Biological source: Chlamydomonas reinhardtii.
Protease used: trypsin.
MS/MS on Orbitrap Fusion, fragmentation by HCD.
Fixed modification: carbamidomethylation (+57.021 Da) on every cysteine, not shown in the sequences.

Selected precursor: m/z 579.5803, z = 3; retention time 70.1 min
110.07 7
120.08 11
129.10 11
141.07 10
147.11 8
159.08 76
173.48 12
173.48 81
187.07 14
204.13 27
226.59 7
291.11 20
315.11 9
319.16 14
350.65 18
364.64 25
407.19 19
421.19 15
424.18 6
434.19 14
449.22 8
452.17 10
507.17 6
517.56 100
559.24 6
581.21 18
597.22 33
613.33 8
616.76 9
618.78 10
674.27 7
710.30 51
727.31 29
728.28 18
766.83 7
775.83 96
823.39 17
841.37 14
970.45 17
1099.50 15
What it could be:
1. DAPGCHEFLLM(+31.99)DDGK [0.90]
Modified residues: dioxidation on M11
Chemical formula: C72H109N19O27S2
Calculated monoisotopic mass: 1735.7182 Da
Precursor mass error: +0.5 ppm
Peaks accounted for: 147.11 is y(1), 204.13 is y(2), 319.16 is y(3), 434.19 is y(4), 597.22 is y(5), 710.30 is y(6), 823.39 is y(7), 970.45 is y(8), 1099.50 is y(9), 618.78 is y(10)++, 727.31 is y(12)++, 775.83 is y(13)++, 517.56 is y(13)+++, 187.07 is b(2), 129.10 is y(1)-H2O, 766.83 is y(13)-H2O++, 159.08 is a(2), 315.11 is int(PGC), 452.17 is int(PGCH), 507.17 is int(LM(+31.99)DD), 581.21 is int(PGCHE), 728.28 is int(PGCHEF), 110.07 is immonium H, 120.08 is immonium F